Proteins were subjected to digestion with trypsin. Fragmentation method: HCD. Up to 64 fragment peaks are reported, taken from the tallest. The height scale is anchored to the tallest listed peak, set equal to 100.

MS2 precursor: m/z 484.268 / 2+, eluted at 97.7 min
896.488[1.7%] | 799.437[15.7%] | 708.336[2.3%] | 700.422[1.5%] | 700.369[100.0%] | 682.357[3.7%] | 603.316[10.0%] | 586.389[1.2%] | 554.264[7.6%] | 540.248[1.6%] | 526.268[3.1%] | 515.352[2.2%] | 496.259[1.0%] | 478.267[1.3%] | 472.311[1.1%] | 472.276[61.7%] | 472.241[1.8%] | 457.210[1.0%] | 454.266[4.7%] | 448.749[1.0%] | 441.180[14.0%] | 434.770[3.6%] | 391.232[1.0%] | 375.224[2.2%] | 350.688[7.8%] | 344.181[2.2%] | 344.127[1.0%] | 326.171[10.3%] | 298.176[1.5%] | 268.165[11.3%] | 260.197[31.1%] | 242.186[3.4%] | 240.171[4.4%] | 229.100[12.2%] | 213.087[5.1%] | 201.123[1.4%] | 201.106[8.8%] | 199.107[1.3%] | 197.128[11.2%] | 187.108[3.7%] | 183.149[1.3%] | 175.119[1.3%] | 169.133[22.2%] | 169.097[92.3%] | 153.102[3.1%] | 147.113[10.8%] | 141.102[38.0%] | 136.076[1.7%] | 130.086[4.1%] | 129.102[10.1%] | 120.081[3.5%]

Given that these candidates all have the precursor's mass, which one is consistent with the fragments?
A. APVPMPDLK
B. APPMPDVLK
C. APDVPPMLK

A, i.e. APVPMPDLK.

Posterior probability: 99%
What each peak is: 129.10 = y1-H2O; 130.09 = y1-NH3; 141.10 = a2; 147.11 = y1; 169.10 = b2; 169.13 = int. PV-CO; 197.13 = int. PV; 201.11 = int. PM-CO; 213.09 = int. PD; 229.10 = int. PM; 240.17 = a3; 242.19 = y2-H2O; 260.20 = y2; 268.17 = b3; 326.17 = int. PDL; 344.13 = int. MPD; 350.69 = y6 2+; 375.22 = y3; 441.18 = int. PMPD; 448.75 = y8 2+; 454.27 = y4-H2O; 457.21 = int. MPDL; 472.28 = y4; 496.26 = b5; 554.26 = int. PMPDL; 603.32 = y5; 682.36 = y6-H2O; 700.37 = y6; 708.34 = b7; 799.44 = y7; 896.49 = y8